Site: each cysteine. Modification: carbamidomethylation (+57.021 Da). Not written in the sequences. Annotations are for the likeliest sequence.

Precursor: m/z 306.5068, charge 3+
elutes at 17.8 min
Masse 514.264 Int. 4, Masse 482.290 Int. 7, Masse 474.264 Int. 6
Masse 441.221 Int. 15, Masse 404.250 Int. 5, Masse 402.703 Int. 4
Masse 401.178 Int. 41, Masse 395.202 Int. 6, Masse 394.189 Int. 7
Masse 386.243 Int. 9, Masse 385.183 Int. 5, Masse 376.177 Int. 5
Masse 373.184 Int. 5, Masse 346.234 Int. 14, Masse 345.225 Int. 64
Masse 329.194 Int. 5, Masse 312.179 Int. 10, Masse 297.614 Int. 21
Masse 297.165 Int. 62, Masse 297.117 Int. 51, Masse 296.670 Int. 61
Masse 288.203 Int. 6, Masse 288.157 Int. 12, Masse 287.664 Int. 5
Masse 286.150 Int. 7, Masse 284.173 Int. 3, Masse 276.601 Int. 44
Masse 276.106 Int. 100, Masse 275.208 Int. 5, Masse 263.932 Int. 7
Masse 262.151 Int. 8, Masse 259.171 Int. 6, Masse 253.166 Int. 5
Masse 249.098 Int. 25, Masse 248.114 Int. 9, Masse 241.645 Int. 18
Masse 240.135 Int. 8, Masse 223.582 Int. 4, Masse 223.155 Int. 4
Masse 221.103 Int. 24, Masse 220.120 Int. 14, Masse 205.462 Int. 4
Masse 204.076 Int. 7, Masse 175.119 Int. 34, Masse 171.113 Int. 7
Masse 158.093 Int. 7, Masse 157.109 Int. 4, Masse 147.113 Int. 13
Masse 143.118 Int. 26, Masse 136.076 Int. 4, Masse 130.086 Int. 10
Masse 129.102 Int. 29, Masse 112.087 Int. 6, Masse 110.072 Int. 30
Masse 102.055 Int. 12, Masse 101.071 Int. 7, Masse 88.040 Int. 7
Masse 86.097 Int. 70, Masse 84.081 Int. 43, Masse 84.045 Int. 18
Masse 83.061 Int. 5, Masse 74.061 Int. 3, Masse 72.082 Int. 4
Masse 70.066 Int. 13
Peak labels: 147.113 y1, 74.061 y1^2+, 275.208 y2, 404.250 y3, 259.171 y4^2+, 286.150 b2, 401.178 b3, 514.264 b4, 129.102 y1-H2O, 130.086 y1-NH3, 386.243 y3-H2O, 373.184 a3, 84.045 imm. E-H2O, 84.081 imm. K-NH3, 86.097 imm. L/I, 88.040 imm. D, 102.055 imm. E, 112.087 imm. R-NH3
Peptide matches:
1. REDLEKK 0.99
Chemical formula: C38H68N12O14
Calculated mass: 916.4978 Da
Mass error: +0.8 ppm
Matched intensity: 27%
Bonds covered: 5 of 6
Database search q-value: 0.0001
Neutral mass: 916.499 Da
Stretches of unproven order: R1-E2

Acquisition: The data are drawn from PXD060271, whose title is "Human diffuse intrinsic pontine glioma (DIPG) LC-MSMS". The sample originates from Homo sapiens. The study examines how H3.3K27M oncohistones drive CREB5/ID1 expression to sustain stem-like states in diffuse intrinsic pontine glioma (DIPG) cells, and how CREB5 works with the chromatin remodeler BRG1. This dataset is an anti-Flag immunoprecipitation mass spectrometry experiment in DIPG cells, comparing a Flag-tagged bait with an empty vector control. Sample conditions: material: cells; extract: anti-Flag immunoprecipitation. Proteolysis was carried out with trypsin. Acquisition: HCD on Q Exactive HF.